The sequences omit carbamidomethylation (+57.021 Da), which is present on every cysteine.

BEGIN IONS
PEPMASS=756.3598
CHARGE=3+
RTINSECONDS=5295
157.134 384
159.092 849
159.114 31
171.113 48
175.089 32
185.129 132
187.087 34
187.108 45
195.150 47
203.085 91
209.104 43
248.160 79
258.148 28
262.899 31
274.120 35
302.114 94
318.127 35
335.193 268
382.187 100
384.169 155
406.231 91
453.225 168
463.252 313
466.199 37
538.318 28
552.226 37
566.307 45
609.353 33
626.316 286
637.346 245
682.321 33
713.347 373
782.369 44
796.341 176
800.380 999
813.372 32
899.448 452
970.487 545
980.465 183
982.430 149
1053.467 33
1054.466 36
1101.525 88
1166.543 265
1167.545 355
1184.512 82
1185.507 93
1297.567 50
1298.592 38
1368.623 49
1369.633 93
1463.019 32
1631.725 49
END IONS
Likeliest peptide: ALPFHAPMDWMAVSSYGASTK
Estimated confidence: 99%
Molecular formula: C103H151N25O29S2 | Bonds covered: 14 of 20 | Stretches of unproven order: A1-L2, P3-H5, P7-D9, T20-K21
Annotation: 248.16 y2 | 335.19 y3 | 406.23 y4 | 463.25 y5 | 626.32 y6 | 713.35 y7 | 800.38 y8 | 899.45 y9 | 970.49 y10 | 1101.53 y11 | 185.13 b2 | 566.31 b5 | 637.35 b6 | 980.47 b9 | 1166.54 b10 | 1368.62 b12 | 159.09 y3-H2O++ | 782.37 y8-H2O | 157.13 a2 | 609.35 a6 | 159.11 internal-VS-CO | 171.11 internal-AV | 175.09 internal-MA-CO | 187.11 internal-VS | 203.09 internal-MA | 209.10 internal-HA | 274.12 internal-DW-CO | 302.11 internal-DW | 318.13 internal-WM | 382.19 internal-PFH | 453.23 internal-PFHA | 1167.55 b10 M+1

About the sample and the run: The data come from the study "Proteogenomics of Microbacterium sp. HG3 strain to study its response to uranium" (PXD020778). The biological material was derived from Microbacterium sp. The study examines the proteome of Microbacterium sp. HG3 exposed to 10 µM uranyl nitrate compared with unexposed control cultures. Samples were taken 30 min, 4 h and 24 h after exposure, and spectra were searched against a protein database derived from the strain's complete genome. Experimental condition: strain: HG3. Protease for the digest: trypsin. MS used: Q Exactive HF.